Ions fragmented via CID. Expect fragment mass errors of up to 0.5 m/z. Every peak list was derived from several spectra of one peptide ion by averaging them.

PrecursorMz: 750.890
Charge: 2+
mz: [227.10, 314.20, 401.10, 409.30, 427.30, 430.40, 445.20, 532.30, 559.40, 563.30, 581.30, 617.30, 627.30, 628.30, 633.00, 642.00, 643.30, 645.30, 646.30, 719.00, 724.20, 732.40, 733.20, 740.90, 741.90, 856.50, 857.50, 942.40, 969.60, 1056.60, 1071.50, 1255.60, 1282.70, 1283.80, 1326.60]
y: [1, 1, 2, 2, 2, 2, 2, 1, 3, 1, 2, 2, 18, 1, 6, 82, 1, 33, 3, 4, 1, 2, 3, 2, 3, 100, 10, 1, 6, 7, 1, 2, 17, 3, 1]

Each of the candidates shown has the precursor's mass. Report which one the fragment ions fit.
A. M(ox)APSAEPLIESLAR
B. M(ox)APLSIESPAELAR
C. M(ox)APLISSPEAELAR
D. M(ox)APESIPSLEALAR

M(ox)APESIPSLEALAR, choice D. Compare the matched b and y ions: 5 for A, 6 for B, 6 for C and 15 for D.

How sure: 0.99
Ion assignments:
856.50,y8
642.00,y12++
645.30,b6
627.30,b6-H2O
1282.70,y12
857.50,y8 iso1
1056.60,y10
969.60,y9
633.00,y12-H2O++
741.90,prec-H2O++
646.30,b6 iso1
1283.80,y12 iso1
559.40,y5
427.30,b4-H2O
445.20,b4
430.40,y4
1255.60,b12
1071.50,b10